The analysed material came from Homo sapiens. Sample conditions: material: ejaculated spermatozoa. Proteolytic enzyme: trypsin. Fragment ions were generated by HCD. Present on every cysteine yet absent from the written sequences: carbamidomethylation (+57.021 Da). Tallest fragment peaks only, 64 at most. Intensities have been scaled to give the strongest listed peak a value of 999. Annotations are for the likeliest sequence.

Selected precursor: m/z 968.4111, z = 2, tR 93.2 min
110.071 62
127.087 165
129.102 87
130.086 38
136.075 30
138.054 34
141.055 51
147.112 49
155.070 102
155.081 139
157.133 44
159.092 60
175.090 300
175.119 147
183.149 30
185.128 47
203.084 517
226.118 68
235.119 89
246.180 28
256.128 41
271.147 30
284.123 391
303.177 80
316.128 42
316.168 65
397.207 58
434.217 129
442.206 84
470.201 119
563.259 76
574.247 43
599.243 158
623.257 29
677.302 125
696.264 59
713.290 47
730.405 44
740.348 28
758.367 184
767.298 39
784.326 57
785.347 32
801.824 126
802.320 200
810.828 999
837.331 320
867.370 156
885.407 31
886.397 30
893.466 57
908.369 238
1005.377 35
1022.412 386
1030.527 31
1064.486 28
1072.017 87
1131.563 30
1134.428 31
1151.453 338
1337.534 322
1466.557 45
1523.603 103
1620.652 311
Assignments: 127.09 (int PG-28), 155.08 (int PG), 159.09 (imm(W)), 175.09 (a2), 175.12 (y1), 203.08 (b2), 284.12 (int PGE), 303.18 (y2), 316.13 (int EW), 316.17 (b3), 397.21 (int LPGE), 434.22 (y3), 470.20 (int PGEW), 563.26 (y4), 599.24 (int PGEWE), 677.30 (y5), 713.29 (int PGEWEN), 801.82 (y13-18^2), 802.32 (y13-17^2), 810.83 (y13^2), 837.33 (y6), 867.37 (y14^2), 908.37 (y7), 1005.38 (y8-17), 1022.41 (y8), 1134.43 (y9-17), 1151.45 (y9), 1337.53 (y10), 1523.60 (y12), 1620.65 (y13)
Putative IDs:
1. AMLPGEWENACNEMQR (prob. 99%)
Modified residues: only the fixed ones
Formula: C79H122N24O27S3
Calculated mass: 1934.8073 Da
Mass error: +0.2 ppm
Protein: Dynein axonemal heavy chain 2 (DNAH2, Q9P225)
Measured neutral mass: 1934.808 Da
Stretches of unproven order: A1-M2, G5-E6
Probable second peptide in the scan: LATDKNDPHLCDFIETHYLNEQVK (3+, m/z 967.47): 147.11 (y1), 185.13 (b2), 246.18 (y2), 730.41 (y6), 758.37 (b7), 893.47 (y7), 1030.53 (y8)